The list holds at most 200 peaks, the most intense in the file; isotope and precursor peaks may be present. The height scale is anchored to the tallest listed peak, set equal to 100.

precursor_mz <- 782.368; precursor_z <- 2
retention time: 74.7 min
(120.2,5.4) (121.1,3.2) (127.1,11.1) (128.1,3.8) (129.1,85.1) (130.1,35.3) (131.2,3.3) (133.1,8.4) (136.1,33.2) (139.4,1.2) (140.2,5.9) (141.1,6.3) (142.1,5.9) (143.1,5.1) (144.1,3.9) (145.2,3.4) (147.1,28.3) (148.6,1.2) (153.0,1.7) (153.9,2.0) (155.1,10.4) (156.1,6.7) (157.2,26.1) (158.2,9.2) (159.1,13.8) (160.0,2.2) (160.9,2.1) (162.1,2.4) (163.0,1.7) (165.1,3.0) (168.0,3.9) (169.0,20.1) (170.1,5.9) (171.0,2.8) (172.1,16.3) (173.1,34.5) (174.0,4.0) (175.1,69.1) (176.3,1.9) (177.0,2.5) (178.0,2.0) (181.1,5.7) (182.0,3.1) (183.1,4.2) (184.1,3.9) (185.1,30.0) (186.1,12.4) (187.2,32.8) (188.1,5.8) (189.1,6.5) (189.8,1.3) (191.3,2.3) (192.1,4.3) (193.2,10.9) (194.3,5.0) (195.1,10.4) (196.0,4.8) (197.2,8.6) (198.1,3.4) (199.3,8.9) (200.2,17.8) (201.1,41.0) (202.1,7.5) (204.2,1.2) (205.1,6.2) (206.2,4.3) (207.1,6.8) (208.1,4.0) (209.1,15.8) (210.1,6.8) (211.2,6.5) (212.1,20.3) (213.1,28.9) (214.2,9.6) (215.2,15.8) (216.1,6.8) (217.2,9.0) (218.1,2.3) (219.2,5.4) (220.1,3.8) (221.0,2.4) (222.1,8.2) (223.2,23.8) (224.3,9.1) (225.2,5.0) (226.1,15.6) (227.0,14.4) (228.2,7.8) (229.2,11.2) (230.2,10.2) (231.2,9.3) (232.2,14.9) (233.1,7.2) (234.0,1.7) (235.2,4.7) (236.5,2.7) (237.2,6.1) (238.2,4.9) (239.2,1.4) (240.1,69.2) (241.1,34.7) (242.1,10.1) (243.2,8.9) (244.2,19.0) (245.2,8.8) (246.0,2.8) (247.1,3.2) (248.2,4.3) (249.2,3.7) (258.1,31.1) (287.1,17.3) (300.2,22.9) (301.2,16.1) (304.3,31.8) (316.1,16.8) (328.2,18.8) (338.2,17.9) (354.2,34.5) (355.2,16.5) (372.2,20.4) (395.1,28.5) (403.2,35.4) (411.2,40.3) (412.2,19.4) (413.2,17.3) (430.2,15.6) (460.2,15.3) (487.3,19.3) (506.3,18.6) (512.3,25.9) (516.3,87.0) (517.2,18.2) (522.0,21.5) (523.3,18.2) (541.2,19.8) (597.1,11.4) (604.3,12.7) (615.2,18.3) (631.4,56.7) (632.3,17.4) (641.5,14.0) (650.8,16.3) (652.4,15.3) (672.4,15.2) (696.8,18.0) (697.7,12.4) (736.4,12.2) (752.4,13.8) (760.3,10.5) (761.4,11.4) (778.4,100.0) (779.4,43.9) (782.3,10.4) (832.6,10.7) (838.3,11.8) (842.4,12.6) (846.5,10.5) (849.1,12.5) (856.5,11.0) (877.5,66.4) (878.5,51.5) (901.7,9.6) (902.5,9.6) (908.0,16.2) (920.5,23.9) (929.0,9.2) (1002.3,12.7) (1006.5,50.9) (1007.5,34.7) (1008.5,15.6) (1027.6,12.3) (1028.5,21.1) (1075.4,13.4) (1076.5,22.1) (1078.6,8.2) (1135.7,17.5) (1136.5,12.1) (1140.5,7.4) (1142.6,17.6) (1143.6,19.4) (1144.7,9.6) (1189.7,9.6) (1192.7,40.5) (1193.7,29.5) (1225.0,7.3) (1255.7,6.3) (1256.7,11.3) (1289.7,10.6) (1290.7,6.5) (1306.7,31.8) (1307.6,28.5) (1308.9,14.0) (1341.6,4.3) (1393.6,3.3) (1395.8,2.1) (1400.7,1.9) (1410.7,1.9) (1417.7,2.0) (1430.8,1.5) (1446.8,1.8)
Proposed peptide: EQNGEEVFDLVER (confidence 0.99)
Modified residues: none
Calculated monoisotopic mass: 1562.7213 Da
Share of listed intensity explained: 36%
Protein match: Phosphoenolpyruvate carboxylase (ppc, A0QWX4)
Location: 45-57
Organism: Mycolicibacterium smegmatis
Measured neutral mass: 1562.721 Da
Fragment matches:
imm. F: 120.2
y1-H2O: 157.2
y1: 175.1
b2-H2O: 240.1
b2: 258.1
y2-NH3: 287.1
y2: 304.3
b3-H2O: 354.2
b3: 372.2
y3: 403.2
b4-H2O: 411.2
y4: 516.3
y4+i: 517.2
b5-NH3: 541.2
y5: 631.4
y5+i: 632.3
y6-NH3: 761.4
y6: 778.4
y6+i: 779.4
y7: 877.5
y8: 1006.5
y8+i: 1007.5
y9: 1135.7
y9+i: 1136.5
b10-H2O: 1143.6
b10-H2O+i: 1144.7
y10: 1192.7
y10+i: 1193.7
y11: 1306.7
y11+i: 1307.6
y12-NH3: 1417.7

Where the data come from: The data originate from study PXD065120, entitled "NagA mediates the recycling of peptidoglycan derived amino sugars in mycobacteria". The origin of the sample is Mycolicibacterium smegmatis. Experimental condition: material: whole cells; medium: Middlebrook 7H9; time: mid-exponential phase (OD600 0.8); genotype: wild type. Cleaved with trypsin. Data acquired on Orbitrap Fusion. Low-resolution MS/MS; allow 0.5 m/z on fragment masses.